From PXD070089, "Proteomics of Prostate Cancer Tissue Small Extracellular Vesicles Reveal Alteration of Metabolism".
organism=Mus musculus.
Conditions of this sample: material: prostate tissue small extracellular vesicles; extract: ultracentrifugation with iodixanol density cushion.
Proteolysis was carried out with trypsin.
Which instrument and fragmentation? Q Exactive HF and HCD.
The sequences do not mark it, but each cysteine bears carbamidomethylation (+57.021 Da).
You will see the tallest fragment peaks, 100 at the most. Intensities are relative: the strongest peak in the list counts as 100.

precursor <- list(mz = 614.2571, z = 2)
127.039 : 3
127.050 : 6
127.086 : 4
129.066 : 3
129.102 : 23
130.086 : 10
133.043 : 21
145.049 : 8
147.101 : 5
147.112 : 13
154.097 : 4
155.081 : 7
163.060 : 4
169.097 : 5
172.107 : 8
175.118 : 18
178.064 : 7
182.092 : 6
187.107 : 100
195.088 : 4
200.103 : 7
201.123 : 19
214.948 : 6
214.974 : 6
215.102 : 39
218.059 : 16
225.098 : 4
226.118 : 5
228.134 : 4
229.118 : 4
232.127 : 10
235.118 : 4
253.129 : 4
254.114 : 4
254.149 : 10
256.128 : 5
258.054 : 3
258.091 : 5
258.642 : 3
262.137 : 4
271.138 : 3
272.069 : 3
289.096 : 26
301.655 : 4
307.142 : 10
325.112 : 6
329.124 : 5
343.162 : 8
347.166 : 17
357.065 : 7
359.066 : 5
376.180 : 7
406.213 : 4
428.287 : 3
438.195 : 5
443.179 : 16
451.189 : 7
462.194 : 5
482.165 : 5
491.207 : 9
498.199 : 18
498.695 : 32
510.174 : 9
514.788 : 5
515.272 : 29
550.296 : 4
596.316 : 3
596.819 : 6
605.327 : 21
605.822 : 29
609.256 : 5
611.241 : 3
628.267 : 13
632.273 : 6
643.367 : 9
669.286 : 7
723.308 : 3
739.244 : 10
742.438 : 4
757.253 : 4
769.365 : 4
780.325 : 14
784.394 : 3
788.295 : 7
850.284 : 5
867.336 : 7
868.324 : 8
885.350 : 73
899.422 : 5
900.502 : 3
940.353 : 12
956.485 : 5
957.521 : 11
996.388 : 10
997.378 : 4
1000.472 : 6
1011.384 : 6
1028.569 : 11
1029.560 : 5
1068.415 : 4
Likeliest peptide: DVQPCHDNDK, probability 99%
Formula: C48H74N16O20S
Calculated mass: 1226.4986 Da
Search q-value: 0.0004
Protein: Mucin-2 (Fcgbpl1, E9PVG8)
Protein positions: 2456-2465
Peptide ends: one end was not made by the enzyme
Order not shown by the fragments: D1-V2
Peak annotations: 147.112 y1 +K, 262.137 y2 +D, 376.180 y3 +N, 491.207 y4 +D, 628.267 y5 +H, 788.295 y6 +C, 885.350 y7 +P, 443.179 y7(2+), 215.102 b2 +DV, 343.162 b3 +Q, 129.102 y1-H2O, 130.086 y1-NH3, 611.241 y5-NH3, 867.336 y7-H2O, 868.324 y7-NH3, 996.388 y8-NH3, 498.199 y8-H2O(2+), 498.695 y8-NH3(2+), 187.107 a2, 482.165 int(HDND), 510.174 int(PCHD), 739.244 int(PCHDND), 133.043 Imm-C(cam)